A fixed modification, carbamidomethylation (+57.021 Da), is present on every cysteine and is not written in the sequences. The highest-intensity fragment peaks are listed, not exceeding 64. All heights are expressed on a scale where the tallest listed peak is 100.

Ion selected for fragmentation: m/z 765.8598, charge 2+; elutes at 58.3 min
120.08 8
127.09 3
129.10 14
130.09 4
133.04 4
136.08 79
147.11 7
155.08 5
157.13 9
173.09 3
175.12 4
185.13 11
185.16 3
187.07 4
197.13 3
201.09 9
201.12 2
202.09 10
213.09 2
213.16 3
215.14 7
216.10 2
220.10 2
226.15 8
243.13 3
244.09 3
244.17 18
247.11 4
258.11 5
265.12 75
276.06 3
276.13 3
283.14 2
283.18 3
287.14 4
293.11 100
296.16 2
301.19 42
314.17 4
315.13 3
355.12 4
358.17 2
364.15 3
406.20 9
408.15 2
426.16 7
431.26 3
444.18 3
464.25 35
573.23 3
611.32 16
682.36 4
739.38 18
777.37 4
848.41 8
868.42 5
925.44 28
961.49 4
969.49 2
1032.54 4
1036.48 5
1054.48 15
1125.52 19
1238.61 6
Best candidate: YEIAEGEGAFYGPK (99%)
Explained intensity: 86%
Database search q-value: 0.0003
Taxon: Treponema denticola
Observed mass: 1529.705 Da
Order not shown by the fragments: Y1-E2
Assignments:
* 120.08 = imm. F
* 127.09 = int. GP-CO
* 129.10 = y1-H2O
* 130.09 = y1-NH3
* 136.08 = imm. Y
* 147.11 = y1
* 155.08 = int. GP
* 157.13 = int. IA-CO
* 173.09 = int. AE-CO
* 185.13 = int. IA
* 187.07 = int. EG
* 201.09 = int. AE
* 215.14 = int. EI-CO
* 226.15 = y2-H2O
* 243.13 = int. EI
* 244.09 = int. GEG
* 244.17 = y2
* 258.11 = int. AEG
* 265.12 = a2
* 276.13 = int. GAF
* 283.18 = y3-H2O
* 293.11 = b2
* 296.16 = int. EIA-H2O
* 301.19 = y3
* 314.17 = int. EIA
* 315.13 = int. GEGA
* 406.20 = b3
* 464.25 = y4
* 611.32 = y5
* 682.36 = y6
* 739.38 = y7
* 868.42 = y8
* 925.44 = y9
* 1036.48 = y10-H2O
* 1054.48 = y10
* 1125.52 = y11
* 1238.61 = y12

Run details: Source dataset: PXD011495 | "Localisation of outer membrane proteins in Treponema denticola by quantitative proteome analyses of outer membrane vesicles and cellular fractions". Taxonomy: Treponema denticola ATCC 35405. Sample details: strain: ATCC 35405. The peptides come from proteins digested with trypsin. Mass spectrometer Q Exactive, fragmentation HCD.